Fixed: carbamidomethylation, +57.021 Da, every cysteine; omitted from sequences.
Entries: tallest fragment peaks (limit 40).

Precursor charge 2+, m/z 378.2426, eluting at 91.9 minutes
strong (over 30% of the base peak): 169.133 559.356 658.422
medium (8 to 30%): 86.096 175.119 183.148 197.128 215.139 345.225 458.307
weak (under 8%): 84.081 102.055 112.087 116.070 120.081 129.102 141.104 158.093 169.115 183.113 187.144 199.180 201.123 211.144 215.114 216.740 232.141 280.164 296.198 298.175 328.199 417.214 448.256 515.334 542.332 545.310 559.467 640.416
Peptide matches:
- PVTLIGR, very high
PTMs: none
Theoretical neutral mass: 754.4701 Da
Error: +0.7 ppm
Cleavages seen: 6 of 6
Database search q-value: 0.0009
Measured neutral mass: 754.471 Da
Peaks accounted for:
86.10  immonium L/I
112.09  immonium R-NH3
158.09  y1-NH3
169.13  a2
175.12  y1
183.11  int VT-H2O
187.14  int TL-CO
197.13  b2
201.12  int VT
215.11  y2-NH3
215.14  int TL
232.14  y2
280.16  b3-H2O
298.18  b3
328.20  y3-NH3
345.23  y3
458.31  y4
542.33  y5-NH3
559.36  y5
640.42  y6-H2O
658.42  y6

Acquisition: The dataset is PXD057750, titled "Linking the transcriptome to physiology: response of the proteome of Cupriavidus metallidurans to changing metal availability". The sample comes from Cupriavidus metallidurans CH34. Sample details: medium: Tris-buffered mineral salt medium with sodium gluconate. Protein cleavage by trypsin. The spectra come from Orbitrap Exploris 480, and fragmentation was by HCD.